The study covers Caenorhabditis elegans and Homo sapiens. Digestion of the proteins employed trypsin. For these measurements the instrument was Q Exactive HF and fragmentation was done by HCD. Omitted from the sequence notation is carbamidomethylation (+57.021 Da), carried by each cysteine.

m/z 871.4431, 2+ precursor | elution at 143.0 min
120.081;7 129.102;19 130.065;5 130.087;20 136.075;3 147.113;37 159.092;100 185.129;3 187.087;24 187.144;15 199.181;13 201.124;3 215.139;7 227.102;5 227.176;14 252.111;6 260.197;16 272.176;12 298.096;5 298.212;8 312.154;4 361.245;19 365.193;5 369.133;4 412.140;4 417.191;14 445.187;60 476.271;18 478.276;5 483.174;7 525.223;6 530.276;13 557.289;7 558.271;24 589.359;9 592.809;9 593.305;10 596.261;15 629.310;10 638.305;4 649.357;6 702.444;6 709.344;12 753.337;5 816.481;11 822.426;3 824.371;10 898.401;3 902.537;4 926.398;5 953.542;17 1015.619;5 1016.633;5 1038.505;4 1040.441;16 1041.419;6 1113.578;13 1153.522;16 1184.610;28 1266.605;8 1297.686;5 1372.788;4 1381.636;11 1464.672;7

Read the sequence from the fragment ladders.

With m/z 871.4431 and charge 2+, the precursor has a neutral mass of 1740.872 Da.

Take water plus a proton (19.018) as the start and read the y series from the C-terminus:
y1 147.113: +128.095 = K
y2 260.197: +113.084 = L/I
y3 361.245: +101.048 = T
y4 476.271: +115.026 = D
y5 589.359: +113.088 = L/I
y6 702.444: +113.085 = L/I
y7 816.481: +114.037 = N
y8 953.542: +137.061 = H
y9 1113.578: +160.036 = C(+57.02)
y10 1184.610: +71.032 = A
y11 1297.686: +113.076 = L/I
From the end of the y ladder to the whole peptide (MH+): 444.19 = a gap of unknown composition

b ladder, read from the N-terminal end, beginning with a proton (1.007):
b? 445.187: +444.180 = a gap of unknown composition
b? 558.271: +113.084 = L/I
b? 629.310: +71.039 = A
b? 926.398: +297.088 = perhaps C(+57.02) + H (order unknown)
b? 1040.441: +114.043 = N
b? 1153.522: +113.081 = L/I
b? 1266.605: +113.083 = L/I
b? 1381.636: +115.031 = D
Delta (MH+ - H2O - last b): 342.23 = a gap of unknown composition

Sequence with mass gaps: {444.180}LACHNLLDTLK. Leu and Ile weigh the same, so both are written L.

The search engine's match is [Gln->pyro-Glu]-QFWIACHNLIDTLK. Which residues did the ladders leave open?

[Gln->pyro-Glu]-QFW weighs 444.180, for the gap of 444.180.
Total: 1740.866 Da calculated, 1740.872 Da from the precursor.

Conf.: confident, 99%
Explained peaks:
* 120.081 = imm. F
* 129.102 = y1-H2O
* 130.087 = y1-NH3
* 147.113 = y1
* 159.092 = imm. W
* 185.129 = internal-IA
* 187.144 = internal-TL-CO
* 199.181 = internal-LI-CO
* 215.139 = internal-TL
* 227.176 = internal-LI
* 252.111 = internal-HN
* 260.197 = y2
* 298.096 = internal-CH
* 361.245 = y3
* 365.193 = internal-HNL
* 369.133 = internal-ACH
* 412.140 = internal-CHN
* 417.191 = a3
* 445.187 = b3
* 476.271 = y4
* 478.276 = internal-HNLI
* 483.174 = internal-ACHN
* 525.223 = internal-CHNL
* 530.276 = a4
* 557.289 = y9(2+)
* 558.271 = b4
* 589.359 = y5
* 592.809 = y10(2+)
* 629.310 = b5
* 649.357 = y11(2+)
* 702.444 = y6
* 816.481 = y7
* 898.401 = a7
* 926.398 = b7
* 953.542 = y8
* 1040.441 = b8
* 1113.578 = y9
* 1153.522 = b9
* 1184.610 = y10
* 1266.605 = b10
* 1297.686 = y11
* 1381.636 = b11
* 1464.672 = b12-H2O